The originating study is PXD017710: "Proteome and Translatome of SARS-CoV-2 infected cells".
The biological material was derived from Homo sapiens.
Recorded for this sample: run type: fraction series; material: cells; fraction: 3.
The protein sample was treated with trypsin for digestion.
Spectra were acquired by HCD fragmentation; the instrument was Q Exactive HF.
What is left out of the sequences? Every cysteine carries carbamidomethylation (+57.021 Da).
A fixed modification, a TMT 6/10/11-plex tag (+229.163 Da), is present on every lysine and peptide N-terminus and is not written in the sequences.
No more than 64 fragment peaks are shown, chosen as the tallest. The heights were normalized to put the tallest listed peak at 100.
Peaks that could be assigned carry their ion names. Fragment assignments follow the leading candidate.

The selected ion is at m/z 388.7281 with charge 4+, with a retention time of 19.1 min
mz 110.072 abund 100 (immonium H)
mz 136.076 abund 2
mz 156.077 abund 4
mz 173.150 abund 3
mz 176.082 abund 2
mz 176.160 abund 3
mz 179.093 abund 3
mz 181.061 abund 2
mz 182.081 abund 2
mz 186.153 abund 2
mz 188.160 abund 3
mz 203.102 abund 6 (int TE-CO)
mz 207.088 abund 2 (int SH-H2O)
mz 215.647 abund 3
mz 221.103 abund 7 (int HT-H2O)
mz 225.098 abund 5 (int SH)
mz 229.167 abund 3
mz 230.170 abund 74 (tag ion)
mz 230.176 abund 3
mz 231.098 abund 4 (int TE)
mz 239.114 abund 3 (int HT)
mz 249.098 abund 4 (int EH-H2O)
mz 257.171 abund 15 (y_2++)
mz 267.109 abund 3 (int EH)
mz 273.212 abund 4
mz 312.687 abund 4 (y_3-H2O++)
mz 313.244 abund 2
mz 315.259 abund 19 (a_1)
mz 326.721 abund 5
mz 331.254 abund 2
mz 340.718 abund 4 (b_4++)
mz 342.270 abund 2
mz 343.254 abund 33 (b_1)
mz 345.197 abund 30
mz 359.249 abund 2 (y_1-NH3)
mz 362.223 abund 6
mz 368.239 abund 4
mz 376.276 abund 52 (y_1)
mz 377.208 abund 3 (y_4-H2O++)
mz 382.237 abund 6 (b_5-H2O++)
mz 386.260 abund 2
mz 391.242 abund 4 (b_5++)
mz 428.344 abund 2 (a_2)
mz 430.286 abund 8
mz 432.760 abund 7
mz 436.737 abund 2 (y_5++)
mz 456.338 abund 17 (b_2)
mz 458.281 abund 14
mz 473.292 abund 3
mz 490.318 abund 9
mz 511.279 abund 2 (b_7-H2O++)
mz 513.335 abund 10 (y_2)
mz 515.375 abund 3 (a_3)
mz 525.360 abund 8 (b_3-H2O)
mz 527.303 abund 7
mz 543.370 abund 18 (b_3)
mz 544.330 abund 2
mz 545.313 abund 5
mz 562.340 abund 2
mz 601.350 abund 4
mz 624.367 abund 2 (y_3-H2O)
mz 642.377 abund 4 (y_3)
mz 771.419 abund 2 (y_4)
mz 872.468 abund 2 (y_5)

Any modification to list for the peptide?
No, nothing to report.

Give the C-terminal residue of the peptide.
K, that is, lysine.

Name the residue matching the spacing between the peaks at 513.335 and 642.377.
The observed gap, 129.042, agrees with the residue mass of glutamate (E), 129.043.

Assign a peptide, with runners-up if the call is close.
{"ILSHTEEHK": "99%"}

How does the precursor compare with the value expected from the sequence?
Against the calculated m/z of 388.7278, the error is +0.7 ppm.

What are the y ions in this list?
y1, y2, y3, y4 and y5.